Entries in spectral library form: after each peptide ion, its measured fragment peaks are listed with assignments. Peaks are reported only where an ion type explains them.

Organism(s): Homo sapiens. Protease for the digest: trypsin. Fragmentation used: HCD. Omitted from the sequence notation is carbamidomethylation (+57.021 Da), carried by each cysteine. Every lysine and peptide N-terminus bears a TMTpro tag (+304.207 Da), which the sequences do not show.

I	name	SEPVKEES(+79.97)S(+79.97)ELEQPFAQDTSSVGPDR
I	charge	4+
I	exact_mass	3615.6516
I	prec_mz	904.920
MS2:
120.081  496 F immonium
175.119  813 y1
217.082  207 internal-DT
217.133  833 internal-PF-CO
245.128  367 internal-PF
305.214  534 intact tag
316.165  282 internal-PFA
392.246  229 b1
427.194  318 y4-NH3
444.220  999 y4
521.288  761 b2
575.359  827 b5^2
630.319  281 y6
639.880  597 b6^2
688.823  297 y13^2
689.326  303 y13^2+i
704.401  505 b7^2
717.350  477 y7
717.409  269 b4
818.398  704 y8
886.933  402 b10-H3PO4^2
933.425  759 y9
1007.995  269 b12-H3PO4^2
1008.497  446 b12-H3PO4^2+i
1056.982  203 b12^2
1061.484  593 y10
1072.024  329 b13-H3PO4^2
1072.526  489 b13-H3PO4^2+i
1121.017  195 b13^2
1121.515  308 b13^2+i
1132.520  766 y11
1376.640  804 y13
1377.643  896 y13+i
END
Probability: 0.99

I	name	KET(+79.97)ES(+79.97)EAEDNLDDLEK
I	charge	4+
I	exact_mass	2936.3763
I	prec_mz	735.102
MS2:
201.123  201 internal-LD-CO
229.118  57 internal-LD
230.077  58 internal-DN
231.061  45 internal-DD
281.680  40 y2-H2O^2
305.214  85 intact tag
369.261  43 b1^2
433.783  79 b2^2
451.319  535 y1
475.301  117 b3-H3PO4^2
539.822  106 b4-H3PO4^2
562.351  149 y2-H2O
580.361  999 y2
588.812  37 b4^2
623.322  62 b5-H3PO4^2
687.842  243 b6-H3PO4^2
693.446  130 y3
723.360  169 b7-H3PO4^2
772.349  76 b7^2
787.881  98 b8-H3PO4^2
808.472  174 y4
836.869  54 b8^2
845.393  104 b9-H3PO4^2
894.384  63 b9^2
902.417  205 b10-H3PO4^2
905.489  37 y5-H2O
923.499  171 y5
951.406  122 b10^2
958.959  50 b11-H3PO4^2
1016.472  63 b12-H3PO4^2
1065.464  46 b12^2
1073.985  45 b13-H3PO4^2
END
Probability: 0.99

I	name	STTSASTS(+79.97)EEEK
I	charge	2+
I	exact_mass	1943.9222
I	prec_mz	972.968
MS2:
305.214  89 intact tag
392.245  79 b1
451.319  126 y1
493.292  46 b2
580.361  76 y2
594.340  65 b3
653.377  22 a4
681.372  84 b4
709.403  59 y3
724.415  30 a5
734.396  24 b5-H2O
752.409  84 b5
838.446  61 y4
839.441  100 b6
907.467  58 y5-H3PO4
922.476  21 b7-H2O
923.978  999 precursor-H3PO4^2
940.490  30 b7
963.962  78 precursor-H2O^2
1008.514  32 y6-H3PO4
1009.511  44 b8-H3PO4
1095.545  43 y7-H3PO4
1138.551  21 b9-H3PO4
1253.614  25 y9-H3PO4
1396.637  35 b11-H3PO4
END
Probability: 0.98